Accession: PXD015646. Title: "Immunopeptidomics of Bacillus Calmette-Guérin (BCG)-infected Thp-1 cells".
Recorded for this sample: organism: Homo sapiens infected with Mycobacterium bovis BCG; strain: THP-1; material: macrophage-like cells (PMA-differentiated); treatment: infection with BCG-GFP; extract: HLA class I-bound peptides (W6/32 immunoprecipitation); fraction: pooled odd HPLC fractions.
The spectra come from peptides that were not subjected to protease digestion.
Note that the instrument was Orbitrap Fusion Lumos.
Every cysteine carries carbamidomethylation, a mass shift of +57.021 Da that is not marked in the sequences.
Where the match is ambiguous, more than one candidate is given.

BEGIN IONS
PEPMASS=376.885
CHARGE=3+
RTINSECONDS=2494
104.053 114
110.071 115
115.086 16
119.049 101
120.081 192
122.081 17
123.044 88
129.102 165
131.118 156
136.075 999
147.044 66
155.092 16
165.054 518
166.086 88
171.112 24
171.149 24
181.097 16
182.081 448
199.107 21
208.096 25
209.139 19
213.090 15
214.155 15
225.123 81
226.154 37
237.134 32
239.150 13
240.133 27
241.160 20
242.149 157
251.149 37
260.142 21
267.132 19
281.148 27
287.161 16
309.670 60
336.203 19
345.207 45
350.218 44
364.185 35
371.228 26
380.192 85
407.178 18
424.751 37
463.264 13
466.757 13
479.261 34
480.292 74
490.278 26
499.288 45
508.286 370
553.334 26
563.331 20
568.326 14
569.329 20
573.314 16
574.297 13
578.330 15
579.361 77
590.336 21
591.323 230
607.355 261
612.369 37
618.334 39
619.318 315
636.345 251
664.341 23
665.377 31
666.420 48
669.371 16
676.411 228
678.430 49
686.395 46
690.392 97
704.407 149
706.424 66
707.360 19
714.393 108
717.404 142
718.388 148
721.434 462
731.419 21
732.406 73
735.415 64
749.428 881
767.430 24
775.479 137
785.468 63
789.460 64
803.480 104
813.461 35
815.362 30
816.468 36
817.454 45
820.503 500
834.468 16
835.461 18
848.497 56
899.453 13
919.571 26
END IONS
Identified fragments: {"182.081": "y1 +Y", "281.148": "y2 +V", "508.286": "y8²⁺", "242.149": "b2 +LQ", "499.288": "b4 +KE", "612.369": "b5 +L", "749.428": "b6 +H", "848.497": "b7 +V", "424.751": "b7²⁺", "225.123": "b2-NH3", "731.419": "b6-H2O", "732.406": "b6-NH3", "214.155": "a2", "721.434": "a6", "820.503": "a7", "336.203": "int. HVV", "350.218": "int. LHV", "371.228": "int. KEL", "380.192": "int. ELH", "479.261": "int. ELHV", "110.071": "immonium H", "136.075": "immonium Y"}
Potential peptides:
- LQKELHVVY, probability 0.99
Modifications: none
Molecular formula: C53H85N13O14
Calculated mass: 1127.6339 Da
Share of listed intensity explained: 46%
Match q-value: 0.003
Source protein: Ras GTPase-activating protein 1 (RASA1, P20936)
Protein positions: 731-739
Measured neutral mass: 1127.633 Da
Residues the ladder does not order: K3-E4